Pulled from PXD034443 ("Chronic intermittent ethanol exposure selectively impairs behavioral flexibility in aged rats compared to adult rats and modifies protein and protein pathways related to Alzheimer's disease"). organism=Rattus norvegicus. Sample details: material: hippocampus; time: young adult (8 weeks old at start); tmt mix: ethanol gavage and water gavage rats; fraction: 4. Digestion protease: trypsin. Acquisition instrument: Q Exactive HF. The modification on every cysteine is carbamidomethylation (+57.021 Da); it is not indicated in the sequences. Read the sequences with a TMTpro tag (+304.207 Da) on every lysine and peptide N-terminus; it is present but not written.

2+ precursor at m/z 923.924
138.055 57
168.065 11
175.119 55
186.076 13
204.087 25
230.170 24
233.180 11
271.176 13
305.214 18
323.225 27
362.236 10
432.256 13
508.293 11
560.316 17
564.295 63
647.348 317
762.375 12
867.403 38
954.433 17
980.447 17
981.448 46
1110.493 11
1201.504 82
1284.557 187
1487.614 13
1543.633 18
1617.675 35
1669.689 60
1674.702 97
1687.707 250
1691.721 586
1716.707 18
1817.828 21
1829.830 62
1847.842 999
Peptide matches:
- GSDSSESMDSGAGSIR (0.99)
Elemental formula: C65[13C]7H120N20[15N]2O32S | Calculated mass: 1845.8335 Da | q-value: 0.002 | Precursor neutral mass: 1845.833 Da | Specificity: one end was not made by the enzyme | Stretches of unproven order: S2-D3, S4-E6, G11-A12, G13-I15
Marked peaks:
ion	m/z
y1	175.12
y2-NH3	271.18
cleaved tag	305.21
b1	362.24
y4	432.26
y6	560.32
b3	564.30
y7	647.35
y8	762.38
b6	867.40
b7	954.43
y10	980.45